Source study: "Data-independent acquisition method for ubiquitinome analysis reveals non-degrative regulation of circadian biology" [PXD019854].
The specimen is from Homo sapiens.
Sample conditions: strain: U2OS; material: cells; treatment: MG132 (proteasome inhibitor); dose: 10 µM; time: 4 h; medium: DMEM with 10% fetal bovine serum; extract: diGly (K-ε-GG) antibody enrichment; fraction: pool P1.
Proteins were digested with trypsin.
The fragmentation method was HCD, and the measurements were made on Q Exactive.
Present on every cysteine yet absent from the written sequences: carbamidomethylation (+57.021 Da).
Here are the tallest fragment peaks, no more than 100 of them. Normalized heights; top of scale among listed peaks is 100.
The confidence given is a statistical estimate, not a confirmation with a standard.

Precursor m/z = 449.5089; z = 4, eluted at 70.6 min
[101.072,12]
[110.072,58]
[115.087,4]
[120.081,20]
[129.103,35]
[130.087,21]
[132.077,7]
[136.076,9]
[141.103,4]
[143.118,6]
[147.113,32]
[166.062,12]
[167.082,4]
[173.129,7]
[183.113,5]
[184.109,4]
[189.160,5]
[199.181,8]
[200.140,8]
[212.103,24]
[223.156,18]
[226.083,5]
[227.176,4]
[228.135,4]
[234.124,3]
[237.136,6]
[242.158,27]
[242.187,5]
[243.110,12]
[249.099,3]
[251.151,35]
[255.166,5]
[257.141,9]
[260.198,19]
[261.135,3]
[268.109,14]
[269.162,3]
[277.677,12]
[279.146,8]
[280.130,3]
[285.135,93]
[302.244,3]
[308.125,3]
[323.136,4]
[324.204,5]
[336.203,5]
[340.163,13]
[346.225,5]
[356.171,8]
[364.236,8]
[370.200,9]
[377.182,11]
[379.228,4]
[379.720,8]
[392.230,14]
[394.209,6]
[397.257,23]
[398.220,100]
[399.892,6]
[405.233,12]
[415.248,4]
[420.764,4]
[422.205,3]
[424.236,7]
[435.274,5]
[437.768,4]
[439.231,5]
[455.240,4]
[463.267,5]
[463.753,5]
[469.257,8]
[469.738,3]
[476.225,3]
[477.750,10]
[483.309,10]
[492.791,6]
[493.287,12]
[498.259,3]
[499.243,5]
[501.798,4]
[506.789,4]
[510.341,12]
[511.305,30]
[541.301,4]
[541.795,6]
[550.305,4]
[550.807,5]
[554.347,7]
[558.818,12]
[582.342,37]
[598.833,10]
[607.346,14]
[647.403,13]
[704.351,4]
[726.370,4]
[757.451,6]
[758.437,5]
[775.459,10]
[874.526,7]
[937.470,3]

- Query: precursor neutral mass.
  1794.006 Da; that is (m/z − 1.00728) times 4.

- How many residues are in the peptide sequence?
  The peptide has 15 residues.

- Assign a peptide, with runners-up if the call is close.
  FHLIAPNQVQHIHIK
Match confidence: 99%

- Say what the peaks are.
  y(1)	147.113
y(2)	260.198
y(3)	397.257
y(4)	510.341
y(5)	647.403
y(5)(2+)	324.204
y(6)	775.459
y(7)	874.526
y(7)(2+)	437.768
y(8)(2+)	501.798
y(9)(2+)	558.818
y(10)(2+)	607.346
y(10)(3+)	405.233
b(2)	285.135
b(3)	398.220
b(4)	511.305
b(5)	582.342
b(14)(3+)	550.305
y(1)-H2O	129.103
y(1)-NH3	130.087
y(2)-H2O	242.187
y(6)-NH3	758.437
y(6)-NH3(2+)	379.720
y(10)-NH3(2+)	598.833
a(2)	257.141
a(4)	483.309
a(5)	554.347
internal-PN-CO	184.109
internal-LI-CO	199.181
internal-QV-CO	200.140
internal-PN	212.103
internal-HL-CO	223.156
internal-LI	227.176
internal-QV	228.135
internal-NQ	243.110
internal-HL	251.151
internal-PNQ	340.163
internal-HLI	364.236
internal-HLIA	435.274
internal-PNQV	439.231
internal-PNQVQH	704.351
Imm-Q	101.072
Imm-H	110.072
Imm-F	120.081